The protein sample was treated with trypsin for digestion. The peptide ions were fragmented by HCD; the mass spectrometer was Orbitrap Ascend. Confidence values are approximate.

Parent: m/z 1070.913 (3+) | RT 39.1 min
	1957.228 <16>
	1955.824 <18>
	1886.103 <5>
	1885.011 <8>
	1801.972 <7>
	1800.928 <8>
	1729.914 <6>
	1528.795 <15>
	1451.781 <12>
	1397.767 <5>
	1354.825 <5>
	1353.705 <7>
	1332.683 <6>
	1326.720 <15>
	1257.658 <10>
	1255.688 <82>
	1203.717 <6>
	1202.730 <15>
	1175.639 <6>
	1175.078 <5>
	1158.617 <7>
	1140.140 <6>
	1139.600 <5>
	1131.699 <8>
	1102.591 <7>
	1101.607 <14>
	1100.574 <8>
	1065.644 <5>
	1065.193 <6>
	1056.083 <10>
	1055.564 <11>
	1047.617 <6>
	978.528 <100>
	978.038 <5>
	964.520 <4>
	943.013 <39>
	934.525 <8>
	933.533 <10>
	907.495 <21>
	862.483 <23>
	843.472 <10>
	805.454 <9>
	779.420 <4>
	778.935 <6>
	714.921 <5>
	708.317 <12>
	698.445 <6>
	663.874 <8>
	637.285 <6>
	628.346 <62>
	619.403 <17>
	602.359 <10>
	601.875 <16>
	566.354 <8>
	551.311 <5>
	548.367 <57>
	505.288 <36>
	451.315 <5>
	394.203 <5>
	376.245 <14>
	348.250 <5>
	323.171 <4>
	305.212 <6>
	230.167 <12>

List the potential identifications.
{"(tmtpro)-AEPPK(tmtpro)APEQEQAAPGPAAGGEAPK(tmtpro)": "secure"}

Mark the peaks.
whole tag	305.212
int(APGP)	323.171
a(1)	348.250
b(1)	376.245
int(PGPAA)	394.203
y(1)	451.315
b(2)	505.288
y(2)	548.367
y(9)(2+)	551.311
b(5)(2+)	566.354
b(6)(2+)	601.875
y(3)	619.403
y(11)(2+)	628.346
y(12)(2+)	663.874
int(PPK(tmtpro)A)	698.445
b(8)(2+)	714.921
b(9)(2+)	778.935
y(5)	805.454
b(10)(2+)	843.472
y(6)	862.483
b(11)(2+)	907.495
y(7)	933.533
b(12)(2+)	943.013
b(13)(2+)	978.528
b(15)(2+)	1055.564
y(9)	1101.607
b(5)	1131.699
b(17)(2+)	1139.600
y(10)	1158.617
b(6)	1202.730
y(11)	1255.688
y(12)	1326.720
y(13)	1397.767
b(12)	1885.011